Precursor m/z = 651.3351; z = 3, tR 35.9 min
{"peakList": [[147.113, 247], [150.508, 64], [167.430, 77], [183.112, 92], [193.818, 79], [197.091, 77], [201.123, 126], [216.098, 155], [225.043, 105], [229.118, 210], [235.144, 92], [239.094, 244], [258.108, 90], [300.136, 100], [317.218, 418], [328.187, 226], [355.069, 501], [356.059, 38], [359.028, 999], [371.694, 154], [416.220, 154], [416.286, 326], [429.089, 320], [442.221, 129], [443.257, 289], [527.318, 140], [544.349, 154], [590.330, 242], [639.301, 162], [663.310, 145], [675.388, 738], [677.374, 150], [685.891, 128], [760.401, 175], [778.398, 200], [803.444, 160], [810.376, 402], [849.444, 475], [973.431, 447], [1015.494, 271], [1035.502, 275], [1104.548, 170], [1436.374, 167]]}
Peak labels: 147.11 is y1, 216.10 is internal SQ, 258.11 is internal AAD, 317.22 is y3, 416.22 is b8-H2O++, 416.29 is y4, 443.26 is b4, 527.32 is y5-NH3, 544.35 is y5, 590.33 is b5, 639.30 is b12++, 675.39 is y6, 677.37 is b6, 760.40 is b7-H2O, 778.40 is b7, 803.44 is y7, 849.44 is b8, 1015.49 is y9-NH3, 1035.50 is b10
Ranked matches: {"KSQVFSTAADNQMQVGIK": "high, 99%"}
Precursor error: +0.1 ppm
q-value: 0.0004
Neutral mass: 1950.983 Da
Order taken from the database: K1-V4, A9-D10, G16-I17

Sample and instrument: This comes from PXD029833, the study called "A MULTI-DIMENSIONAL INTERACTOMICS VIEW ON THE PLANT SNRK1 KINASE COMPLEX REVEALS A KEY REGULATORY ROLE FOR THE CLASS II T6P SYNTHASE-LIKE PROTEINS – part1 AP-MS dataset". This sample is of Arabidopsis thaliana origin. Digest: trypsin.